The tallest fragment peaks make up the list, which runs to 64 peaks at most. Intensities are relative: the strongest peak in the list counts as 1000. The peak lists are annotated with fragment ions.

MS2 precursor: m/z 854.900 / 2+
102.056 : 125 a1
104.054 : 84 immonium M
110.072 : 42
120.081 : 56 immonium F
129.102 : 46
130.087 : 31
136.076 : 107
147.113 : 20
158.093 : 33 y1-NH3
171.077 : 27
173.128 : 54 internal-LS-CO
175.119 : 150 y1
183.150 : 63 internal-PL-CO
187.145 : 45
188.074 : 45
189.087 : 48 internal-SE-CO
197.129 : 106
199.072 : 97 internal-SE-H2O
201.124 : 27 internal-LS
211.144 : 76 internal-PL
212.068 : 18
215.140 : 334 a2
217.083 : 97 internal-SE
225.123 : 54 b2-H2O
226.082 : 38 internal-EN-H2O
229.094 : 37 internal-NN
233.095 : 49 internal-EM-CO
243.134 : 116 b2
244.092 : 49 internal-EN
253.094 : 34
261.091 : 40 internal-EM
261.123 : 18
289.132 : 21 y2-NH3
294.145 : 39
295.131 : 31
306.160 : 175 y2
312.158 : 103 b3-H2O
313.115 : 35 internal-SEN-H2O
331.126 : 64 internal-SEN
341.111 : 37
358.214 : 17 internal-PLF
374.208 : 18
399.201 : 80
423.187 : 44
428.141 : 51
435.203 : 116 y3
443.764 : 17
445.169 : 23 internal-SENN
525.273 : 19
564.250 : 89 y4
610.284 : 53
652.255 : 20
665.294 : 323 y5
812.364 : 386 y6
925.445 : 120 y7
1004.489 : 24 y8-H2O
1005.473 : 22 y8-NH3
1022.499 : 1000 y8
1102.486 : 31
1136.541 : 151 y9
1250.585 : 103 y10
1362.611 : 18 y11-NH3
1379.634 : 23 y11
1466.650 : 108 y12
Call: ELSENNPLFTEEMR 99%
Elemental formula: C72H113N19O27S | Theoretical neutral mass: 1707.7774 Da | Matched intensity: 82% | Source protein: Lon protease (lon, A0AA87NS96) | Location: 171-184 | Measured neutral mass: 1707.785 Da | Order not shown by the fragments: E1-L2

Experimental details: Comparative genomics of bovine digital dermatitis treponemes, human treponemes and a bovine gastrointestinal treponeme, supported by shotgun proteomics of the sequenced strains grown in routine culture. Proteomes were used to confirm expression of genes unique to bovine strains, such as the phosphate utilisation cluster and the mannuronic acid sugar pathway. Sample details: material: cell pellet. The peptides come from proteins digested with trypsin. Acquired on Q Exactive.